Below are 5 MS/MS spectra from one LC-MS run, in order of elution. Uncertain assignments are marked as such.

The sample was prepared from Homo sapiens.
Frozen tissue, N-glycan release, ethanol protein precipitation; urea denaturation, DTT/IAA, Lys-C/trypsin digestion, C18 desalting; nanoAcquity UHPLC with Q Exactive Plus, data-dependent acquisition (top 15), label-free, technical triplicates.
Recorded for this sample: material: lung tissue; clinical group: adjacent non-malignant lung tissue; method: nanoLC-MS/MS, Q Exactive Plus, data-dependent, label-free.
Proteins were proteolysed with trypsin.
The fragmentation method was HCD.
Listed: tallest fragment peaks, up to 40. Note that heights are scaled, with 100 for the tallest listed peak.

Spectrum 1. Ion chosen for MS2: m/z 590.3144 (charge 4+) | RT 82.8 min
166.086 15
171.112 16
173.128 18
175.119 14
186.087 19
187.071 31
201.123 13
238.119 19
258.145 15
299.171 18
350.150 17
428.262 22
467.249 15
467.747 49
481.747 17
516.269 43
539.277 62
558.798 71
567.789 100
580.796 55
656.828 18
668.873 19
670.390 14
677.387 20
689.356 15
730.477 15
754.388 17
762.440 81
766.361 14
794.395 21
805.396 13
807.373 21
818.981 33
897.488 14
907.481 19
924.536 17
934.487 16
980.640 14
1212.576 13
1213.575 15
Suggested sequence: ADGEYWLGLQNMHLLTLKQK (0.90)
Formula: C107H168N28O30S; Calculated monoisotopic mass: 2357.2202 Da; Protein match: Microfibril-associated glycoprotein 4 (MFAP4, P55083); Species: Homo sapiens
Explained peaks: b2 = 187.071 | y2-17 = 258.145 | int(GLQ) = 299.171 | y11-17(2+) = 668.873 | y11(2+) = 677.387 | y6 = 730.477 | y13(2+) = 762.440 | y14(2+) = 818.981

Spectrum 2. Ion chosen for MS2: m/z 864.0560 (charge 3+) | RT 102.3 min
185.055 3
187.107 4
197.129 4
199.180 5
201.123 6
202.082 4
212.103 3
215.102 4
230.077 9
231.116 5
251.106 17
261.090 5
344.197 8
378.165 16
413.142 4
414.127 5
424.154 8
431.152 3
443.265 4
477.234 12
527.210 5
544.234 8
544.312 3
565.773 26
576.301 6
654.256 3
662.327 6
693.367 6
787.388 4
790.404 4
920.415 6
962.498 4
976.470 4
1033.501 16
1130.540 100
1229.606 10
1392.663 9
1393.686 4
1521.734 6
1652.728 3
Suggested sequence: DNSNLYMVMEYVPGGEMFSHLR selected as M+1 (0.90)
Formula: C113H169N29O35S3; Calculated monoisotopic mass: 2588.1498 Da
Explained peaks: int(VP) = 197.129 | a2 = 202.082 | int(PGG) = 212.103 | b2 = 230.077 | int(MV) = 231.116 | int(ME) = 261.090 | b4-18 = 413.142 | b4-17 = 414.127 | int(MEY) = 424.154 | b4 = 431.152 | b5-17 = 527.210 | b5 = 544.234 | y10(2+) = 565.773 | y6 = 790.404 | y8 = 976.470 | y9 = 1033.501 | y10 = 1130.540 | y11 = 1229.606 | y12 = 1392.663

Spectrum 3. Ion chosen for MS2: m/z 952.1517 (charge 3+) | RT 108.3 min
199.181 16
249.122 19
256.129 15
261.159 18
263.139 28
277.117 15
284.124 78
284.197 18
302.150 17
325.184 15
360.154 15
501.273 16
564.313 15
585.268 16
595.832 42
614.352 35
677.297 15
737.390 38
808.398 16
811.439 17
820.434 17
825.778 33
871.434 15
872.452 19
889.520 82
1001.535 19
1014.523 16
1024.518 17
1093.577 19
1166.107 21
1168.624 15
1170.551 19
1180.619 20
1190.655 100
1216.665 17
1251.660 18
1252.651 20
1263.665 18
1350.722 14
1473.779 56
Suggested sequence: EMYTLGITNFPIPGEPGFPLNAIYAK selected as M+1 (0.55) / none of these (0.45)
Explained peaks: int(PGE) = 284.124 | int(LGI) = 284.197 | int(PGF) = 302.150 | int(PGEPGF) = 585.268 | y11(2+) = 595.832 | b6-18 = 677.297 | y14(2+) = 737.390 | b7 = 808.398 | y8 = 889.520 | y19-18(2+) = 1014.523 | b10 = 1170.551 | y11 = 1190.655 | y14 = 1473.779

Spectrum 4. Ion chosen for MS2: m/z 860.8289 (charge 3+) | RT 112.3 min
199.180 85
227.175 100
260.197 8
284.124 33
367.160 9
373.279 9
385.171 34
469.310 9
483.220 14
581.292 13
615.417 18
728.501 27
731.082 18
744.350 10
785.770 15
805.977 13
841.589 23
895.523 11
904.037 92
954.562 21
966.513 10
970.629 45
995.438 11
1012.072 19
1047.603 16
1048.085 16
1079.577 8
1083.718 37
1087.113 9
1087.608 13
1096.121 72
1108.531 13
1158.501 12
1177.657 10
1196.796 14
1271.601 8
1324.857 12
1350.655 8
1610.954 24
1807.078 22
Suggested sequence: LLYPADTPVGNDQLLEILNKLIK (0.99)
Formula: C119H198N28O35; Calculated monoisotopic mass: 2579.4574 Da; Protein match: Periostin (POSTN, Q15063); Species: Homo sapiens
Explained peaks: a2 = 199.180 | b2 = 227.175 | y2 = 260.197 | int(PAD) = 284.124 | y3 = 373.279 | int(PADT) = 385.171 | int(ILNK) = 469.310 | int(PVGND) = 483.220 | int(PADTPV) = 581.292 | y5 = 615.417 | y6 = 728.501 | y20(3+) = 731.082 | y14(2+) = 805.977 | y7 = 841.589 | y16-17(2+) = 895.523 | y16(2+) = 904.037 | y17(2+) = 954.562 | y8 = 970.629 | y18(2+) = 1012.072 | y19(2+) = 1047.603 | y9 = 1083.718 | y20-18(2+) = 1087.113 | y20-17(2+) = 1087.608 | y20(2+) = 1096.121 | y21(2+) = 1177.657 | y10 = 1196.796 | y11 = 1324.857 | y14 = 1610.954 | y16 = 1807.078

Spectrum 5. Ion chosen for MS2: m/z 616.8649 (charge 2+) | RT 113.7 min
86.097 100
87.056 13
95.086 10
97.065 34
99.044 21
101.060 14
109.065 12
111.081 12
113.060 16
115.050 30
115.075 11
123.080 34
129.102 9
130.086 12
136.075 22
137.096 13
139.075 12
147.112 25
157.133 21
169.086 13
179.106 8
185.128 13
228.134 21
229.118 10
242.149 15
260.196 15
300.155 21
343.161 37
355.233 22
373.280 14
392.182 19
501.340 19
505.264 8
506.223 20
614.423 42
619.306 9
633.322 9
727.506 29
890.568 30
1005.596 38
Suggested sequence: [Carbamyl]-ALDYILQIIK (0.99)
Formula: C58H97N13O16; Calculated monoisotopic mass: 1231.7176 Da; Protein match: Collagen alpha-5(VI) chain (COL6A5, A8TX70); Species: Homo sapiens
Explained peaks: imm L/I = 86.097 | a1 = 87.056 | b1 = 115.050 | y1-18 = 129.102 | y1-17 = 130.086 | imm Y = 136.075 | y1 = 147.112 | b2 = 228.134 | int(LD) = 229.118 | int(LQ) = 242.149 | y2 = 260.196 | b3 = 343.161 | int(ILQ) = 355.233 | y3 = 373.280 | int(LDY) = 392.182 | y4 = 501.340 | int(LDYI) = 505.264 | b4 = 506.223 | y5 = 614.423 | b5 = 619.306 | y6 = 727.506 | y7 = 890.568 | y8 = 1005.596